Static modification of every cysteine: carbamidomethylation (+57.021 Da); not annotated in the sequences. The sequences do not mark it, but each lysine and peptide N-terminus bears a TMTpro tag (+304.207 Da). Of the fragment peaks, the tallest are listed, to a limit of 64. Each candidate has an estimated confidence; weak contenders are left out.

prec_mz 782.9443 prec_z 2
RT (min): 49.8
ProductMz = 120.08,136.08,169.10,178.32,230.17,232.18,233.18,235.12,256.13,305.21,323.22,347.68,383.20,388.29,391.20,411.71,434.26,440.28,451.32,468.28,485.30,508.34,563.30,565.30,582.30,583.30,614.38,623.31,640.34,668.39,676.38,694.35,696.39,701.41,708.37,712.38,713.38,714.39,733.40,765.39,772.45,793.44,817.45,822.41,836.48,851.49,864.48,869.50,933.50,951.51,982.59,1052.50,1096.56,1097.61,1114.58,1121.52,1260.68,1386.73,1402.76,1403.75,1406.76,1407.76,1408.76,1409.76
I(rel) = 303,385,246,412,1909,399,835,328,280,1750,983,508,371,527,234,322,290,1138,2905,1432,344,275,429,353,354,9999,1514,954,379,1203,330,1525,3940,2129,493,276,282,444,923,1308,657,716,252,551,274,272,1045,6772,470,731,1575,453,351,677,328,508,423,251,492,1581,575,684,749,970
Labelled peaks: 451.32 y1 +K | 614.38 y2 +Y | 701.41 y3 +S | 772.45 y4 +A | 869.50 y5 +P | 982.59 y6 +L | 1097.61 y7 +D | 468.28 b1 +Y | 583.30 b2 +D | 696.39 b3 +L | 793.44 b4 +P | 864.48 b5 +A | 951.51 b6 +S | 1114.58 b7 +Y | 851.49 y5-H2O | 565.30 b2-H2O | 933.50 b6-H2O | 1096.56 b7-H2O | 440.28 a1 | 668.39 a3 | 836.48 a5 | 169.10 internal PA | 256.13 internal PAS | 136.08 Imm-Y | 305.21 intact tag
Sequence: YDLPASYK 99%
Modified residues: only the fixed ones
Error: -3.4 ppm
Matched intensity: 64%
Bonds covered: 7 of 7
Protein: rRNA N(6)-adenosine-methyltransferase METTL5 (METTL5, Q9NRN9)
Residues: 184-191

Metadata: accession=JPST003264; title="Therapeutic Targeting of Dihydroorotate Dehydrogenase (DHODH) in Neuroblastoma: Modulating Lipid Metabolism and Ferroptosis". The sample comes from Homo sapiens. Sample conditions: strain: SK-N-BE(2)C; material: cells; medium: DMEM with 10% fetal bovine serum; mixed conditions: Regorafenib vs DMSO vehicle, DHODH shRNA knockdown vs LacZ control; fraction: fraction 7. Cleaved with trypsin. Instrument: Orbitrap Fusion Lumos; fragmentation: HCD.